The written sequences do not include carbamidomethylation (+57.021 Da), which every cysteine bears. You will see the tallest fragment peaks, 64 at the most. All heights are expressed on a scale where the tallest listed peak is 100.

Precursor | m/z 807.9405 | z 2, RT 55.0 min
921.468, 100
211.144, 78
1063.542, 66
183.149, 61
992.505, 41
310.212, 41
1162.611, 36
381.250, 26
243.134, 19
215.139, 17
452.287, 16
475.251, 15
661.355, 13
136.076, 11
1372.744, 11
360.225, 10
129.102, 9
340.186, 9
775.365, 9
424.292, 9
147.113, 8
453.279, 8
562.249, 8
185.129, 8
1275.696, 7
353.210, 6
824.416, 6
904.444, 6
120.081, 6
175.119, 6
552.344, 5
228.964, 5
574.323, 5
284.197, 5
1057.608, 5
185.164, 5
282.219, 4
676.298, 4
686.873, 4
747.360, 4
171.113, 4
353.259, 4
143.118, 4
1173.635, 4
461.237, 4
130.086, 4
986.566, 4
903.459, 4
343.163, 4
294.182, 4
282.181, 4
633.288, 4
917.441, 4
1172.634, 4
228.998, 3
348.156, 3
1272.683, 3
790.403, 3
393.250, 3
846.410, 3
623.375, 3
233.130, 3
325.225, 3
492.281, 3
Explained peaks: y(1)-H2O at 129.102; y(1)-NH3 at 130.086; Y immonium at 136.076; internal VA-CO at 143.118; y(1) at 147.113; internal VA at 171.113; internal PL-CO at 183.149; internal PL at 211.144; a(2) at 215.139; b(2) at 243.134; internal LVA at 284.197; internal PLV at 310.212; b(3) at 340.186; internal PYS at 348.156; y(3) at 360.225; internal PLVA at 381.250; internal PLVAA at 452.287; y(8)++ at 461.237; y(4) at 475.251; b(5) at 552.344; internal PYSVD at 562.249; y(5) at 574.323; b(6) at 623.375; y(6) at 661.355; internal PYSVDN at 676.298; y(13)++ at 686.873; y(7) at 824.416; y(8)-H2O at 903.459; y(8)-NH3 at 904.444; y(8) at 921.468; y(9) at 992.505; y(10) at 1063.542; y(11) at 1162.611; y(12) at 1275.696; y(13) at 1372.744
Top candidate: LEPLVAAPYSVDNVK
Assignment confidence: near certain, 99%
Runners-up: n/a
Theoretical neutral mass: 1613.8665 Da
Precursor mass error: -0.0 ppm
Intensity explained: 83%
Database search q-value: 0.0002
Precursor neutral mass: 1613.866 Da
Residues the ladder does not order: L1-E2, N13-V14

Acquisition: Conditions of this sample: organism: Metallosphaera javensis and Candidatus Micrarchaeota ARM-1; material: whole cells; treatment: co-culture with symbiont ARM-1. The proteins were cleaved with trypsin. Acquisition: HCD on Orbitrap Exploris 480.